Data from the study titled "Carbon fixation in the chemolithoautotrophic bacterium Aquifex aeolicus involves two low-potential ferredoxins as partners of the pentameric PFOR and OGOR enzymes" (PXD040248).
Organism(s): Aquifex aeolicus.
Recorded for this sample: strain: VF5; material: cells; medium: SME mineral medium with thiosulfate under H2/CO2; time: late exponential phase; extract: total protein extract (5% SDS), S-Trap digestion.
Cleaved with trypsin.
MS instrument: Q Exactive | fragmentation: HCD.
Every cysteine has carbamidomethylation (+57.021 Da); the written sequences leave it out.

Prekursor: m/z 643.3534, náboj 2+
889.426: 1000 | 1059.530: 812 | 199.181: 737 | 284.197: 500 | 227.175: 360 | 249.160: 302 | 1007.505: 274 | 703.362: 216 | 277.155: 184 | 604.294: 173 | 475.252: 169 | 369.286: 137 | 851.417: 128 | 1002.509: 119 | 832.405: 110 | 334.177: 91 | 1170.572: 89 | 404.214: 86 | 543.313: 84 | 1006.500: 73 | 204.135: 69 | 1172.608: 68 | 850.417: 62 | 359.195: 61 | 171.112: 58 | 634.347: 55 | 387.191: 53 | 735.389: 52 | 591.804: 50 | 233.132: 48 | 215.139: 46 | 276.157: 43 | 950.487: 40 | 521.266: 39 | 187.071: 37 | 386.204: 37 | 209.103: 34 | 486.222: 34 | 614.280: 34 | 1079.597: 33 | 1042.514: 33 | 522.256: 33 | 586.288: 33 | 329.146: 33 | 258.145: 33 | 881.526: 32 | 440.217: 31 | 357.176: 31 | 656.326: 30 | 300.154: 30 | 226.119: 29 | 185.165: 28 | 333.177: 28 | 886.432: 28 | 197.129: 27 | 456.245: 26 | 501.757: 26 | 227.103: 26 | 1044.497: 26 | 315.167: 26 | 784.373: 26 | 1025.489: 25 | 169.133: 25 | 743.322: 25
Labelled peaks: y8 889.426 | y10 1059.530 | a2 199.181 | b3 284.197 | b2 227.175 | y6 703.362 | y5 604.294 | y4 475.252 | y9 1002.509 | y7 832.405 | y3 404.214 | y11 1172.608 | LG internal 171.112 | precursor-H2O 2+ 634.347 | y3-NH3 387.191 | y2 276.157 | y10-H2O 2+ 521.266 | GE internal 187.071 | y3-H2O 386.204 | y10-NH3 1042.514 | y5-H2O 586.288 | EAQ internal 329.146 | y2-H2O 258.145 | GIGE internal 357.176 | IGE internal 300.154 | y9 2+ 501.757
Top hit: LLGIGEVEAQEK (prob. 0.99)
PTMs: none | Share of listed intensity explained: 67% | Bond coverage: 10 of 11 | Taxon: Aquifex aeolicus | Observed mass: 1284.692 Da | Order taken from the database: E11-K12
Probably mixed in: IYGVDTSTLEGK (2+), giving y2 204.135 | b2 277.155 | y3 333.177 | b3 334.177 | y7 735.389 | y8 850.417 | b9 950.487 | y10 1006.500